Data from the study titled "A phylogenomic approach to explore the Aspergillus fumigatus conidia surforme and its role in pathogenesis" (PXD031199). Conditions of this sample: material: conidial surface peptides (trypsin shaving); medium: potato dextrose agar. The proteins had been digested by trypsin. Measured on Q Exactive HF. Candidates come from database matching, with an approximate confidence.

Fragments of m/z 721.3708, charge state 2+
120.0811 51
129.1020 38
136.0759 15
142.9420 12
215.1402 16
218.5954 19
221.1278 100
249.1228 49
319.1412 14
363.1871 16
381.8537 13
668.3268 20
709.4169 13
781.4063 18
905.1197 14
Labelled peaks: 221.13 a_2; 120.08 immonium F; 249.12 b_2; 129.10 y_1-18; 668.33 y_6; 781.41 y_7; 363.19 y_3
Putative IDs:
1. TFVNQAISFASEK - 0.90
Mods: none; Chemical formula: C65H100N16O21; Monoisotopic mass: 1440.7249 Da; Error: +1.5 ppm; Bond coverage: 4 of 12; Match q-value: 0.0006; Stretches of unproven order: T1-F2, V3-A6, S8-A10, S11-K13